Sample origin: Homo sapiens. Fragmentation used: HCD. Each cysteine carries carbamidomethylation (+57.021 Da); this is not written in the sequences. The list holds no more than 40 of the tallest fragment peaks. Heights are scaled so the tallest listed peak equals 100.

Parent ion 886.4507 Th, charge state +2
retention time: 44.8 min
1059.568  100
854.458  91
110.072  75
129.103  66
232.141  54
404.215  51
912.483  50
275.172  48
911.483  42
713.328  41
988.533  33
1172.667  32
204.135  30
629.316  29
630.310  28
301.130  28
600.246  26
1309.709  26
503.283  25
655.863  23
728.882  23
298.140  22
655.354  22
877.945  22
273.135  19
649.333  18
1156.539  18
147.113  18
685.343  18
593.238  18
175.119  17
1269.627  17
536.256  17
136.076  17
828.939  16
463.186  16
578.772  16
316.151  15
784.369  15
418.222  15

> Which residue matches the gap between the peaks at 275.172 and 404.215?
The two peaks differ by 129.043; this matches glutamate (E), residue mass 129.043.

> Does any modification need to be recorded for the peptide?
Yes, the peptide carries oxidation on M4.

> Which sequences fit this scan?
DTVM[Oxidation]HLATAEALVEAGK (confidence 99%)

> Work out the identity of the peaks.
y11	1059.568
precursor-CH4SO^2+	854.458
immonium H	110.072
y1-H2O	129.103
y4	404.215
y3	275.172
b6	713.328
y10	988.533
y12	1172.667
y2	204.135
b5	600.246
y13	1309.709
y5	503.283
y14^2+	728.882
b3-H2O	298.140
y13^2+	655.354
precursor-NH3^2+	877.945
b6-CH4SO	649.333
b11	1156.539
y1	147.113
b12	1269.627
y16^2+	828.939
b4	463.186
b11^2+	578.772
b3	316.151
b7	784.369